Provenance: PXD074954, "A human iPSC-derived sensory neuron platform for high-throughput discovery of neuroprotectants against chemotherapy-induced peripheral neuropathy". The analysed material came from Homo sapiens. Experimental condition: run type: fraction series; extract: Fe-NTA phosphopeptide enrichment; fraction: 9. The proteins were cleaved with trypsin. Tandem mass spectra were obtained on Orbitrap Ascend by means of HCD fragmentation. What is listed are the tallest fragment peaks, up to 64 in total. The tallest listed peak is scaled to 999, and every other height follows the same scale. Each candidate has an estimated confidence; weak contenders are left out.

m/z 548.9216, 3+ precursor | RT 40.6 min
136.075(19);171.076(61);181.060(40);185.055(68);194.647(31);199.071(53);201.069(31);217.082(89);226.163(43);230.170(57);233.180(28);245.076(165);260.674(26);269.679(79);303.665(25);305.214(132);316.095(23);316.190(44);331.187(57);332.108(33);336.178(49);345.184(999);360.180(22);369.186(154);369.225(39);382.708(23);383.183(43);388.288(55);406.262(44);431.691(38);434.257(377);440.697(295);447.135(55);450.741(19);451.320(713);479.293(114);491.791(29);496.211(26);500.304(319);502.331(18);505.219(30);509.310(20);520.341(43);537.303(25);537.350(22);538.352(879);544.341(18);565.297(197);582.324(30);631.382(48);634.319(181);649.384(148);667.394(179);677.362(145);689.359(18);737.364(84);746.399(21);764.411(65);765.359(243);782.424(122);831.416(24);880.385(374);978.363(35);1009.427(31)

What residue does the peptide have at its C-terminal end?
Lysine, K.

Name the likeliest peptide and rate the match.
[+304.2071]-EMS[+79.9663]MDESK[+304.2071] - confident, 99%

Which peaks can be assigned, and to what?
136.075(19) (?);171.076(61) (?);181.060(40) (?);185.055(68) (?);194.647(31) (?);199.071(53) (int. ES-H2O);201.069(31) (?);217.082(89) (int. ES);226.163(43) (y1^2);230.170(57) (?);233.180(28) (?);245.076(165) (int. DE);260.674(26) (y2-H2O^2);269.679(79) (y2^2);303.665(25) (?);305.214(132) (intact tag);316.095(23) (?);316.190(44) (?);331.187(57) (?);332.108(33) (int. DES);336.178(49) (?);345.184(999) (?);360.180(22) (?);369.186(154) (?);369.225(39) (?);382.708(23) (y4-H2O^2);383.183(43) (?);388.288(55) (?);406.262(44) (a1);431.691(38) (?);434.257(377) (b1);440.697(295) (?);447.135(55) (?);450.741(19) (?);451.320(713) (y1);479.293(114) (?);491.791(29) (?);496.211(26) (?);500.304(319) (?);502.331(18) (?);505.219(30) (?);509.310(20) (?);520.341(43) (y2-H2O);537.303(25) (a2);537.350(22) (?);538.352(879) (y2);544.341(18) (?);565.297(197) (b2);582.324(30) (?);631.382(48) (?);634.319(181) (b3-H3PO4);649.384(148) (y3-H2O);667.394(179) (y3);677.362(145) (?);689.359(18) (?);737.364(84) (?);746.399(21) (?);764.411(65) (y4-H2O);765.359(243) (b4-H3PO4);782.424(122) (y4);831.416(24) (?);880.385(374) (b5-H3PO4);978.363(35) (b5);1009.427(31) (b6-H3PO4)